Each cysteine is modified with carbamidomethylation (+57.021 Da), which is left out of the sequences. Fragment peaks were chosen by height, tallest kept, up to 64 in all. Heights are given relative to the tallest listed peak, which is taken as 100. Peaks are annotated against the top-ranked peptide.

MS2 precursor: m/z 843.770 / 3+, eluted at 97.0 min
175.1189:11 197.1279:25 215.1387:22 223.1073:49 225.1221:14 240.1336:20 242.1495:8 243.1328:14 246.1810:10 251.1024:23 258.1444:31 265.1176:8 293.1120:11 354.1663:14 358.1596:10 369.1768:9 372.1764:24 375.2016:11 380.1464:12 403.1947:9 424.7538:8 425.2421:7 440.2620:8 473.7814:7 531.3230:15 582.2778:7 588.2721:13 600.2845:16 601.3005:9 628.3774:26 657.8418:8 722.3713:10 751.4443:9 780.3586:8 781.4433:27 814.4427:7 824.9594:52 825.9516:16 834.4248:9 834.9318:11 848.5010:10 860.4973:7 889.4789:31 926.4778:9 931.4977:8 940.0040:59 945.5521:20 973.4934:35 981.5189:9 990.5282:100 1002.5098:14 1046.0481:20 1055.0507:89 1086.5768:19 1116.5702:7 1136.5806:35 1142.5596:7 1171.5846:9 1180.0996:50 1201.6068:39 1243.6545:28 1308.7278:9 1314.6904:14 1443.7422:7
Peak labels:
mz,ion
246.1810,y2
628.3774,y5
814.4427,y7
1308.7278,y12
781.4433,y14^2
824.9594,y15^2
889.4789,y16^2
940.0040,y17^2
990.5282,y18^2
1055.0507,y19^2
1136.5806,y20^2
1180.0996,y21^2
258.1444,b3
1142.5596,b21^2
931.4977,y17-NH3^2
981.5189,y18-H2O^2
1046.0481,y19-H2O^2
1171.5846,y21-NH3^2
240.1336,b3-H2O
403.1947,b4-H2O
197.1279,internal PV
223.1073,internal SY-CO
242.1495,internal QL
251.1024,internal SY
265.1176,internal YE-CO
293.1120,internal YE
380.1464,internal SYE
Peptide call: GLSYETTESPRPVGQLADRPEVK
How sure: 99%
Competing matches: none
Elemental formula: C109H177N31O38; Intensity explained: 60%; Cleavages seen: 12 of 22; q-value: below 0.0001; Precursor neutral mass: 2528.288 Da; Stretches of unproven order: G1-L2, P10-R11, P12-L16, A17-D18, R19-E21, V22-K23

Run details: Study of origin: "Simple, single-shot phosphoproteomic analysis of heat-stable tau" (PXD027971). The study's record names Macaca mulatta and Rattus norvegicus. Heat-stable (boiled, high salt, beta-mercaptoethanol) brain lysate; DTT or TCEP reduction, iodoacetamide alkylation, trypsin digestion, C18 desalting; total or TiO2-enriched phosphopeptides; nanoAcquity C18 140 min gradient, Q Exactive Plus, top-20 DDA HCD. Recorded for this sample: material: dorsolateral prefrontal cortex; time: 19.5 years of age; age group: aged, low tau phosphorylation; extract: heat-stable fraction, total lysate (unenriched). Digestion was done with trypsin.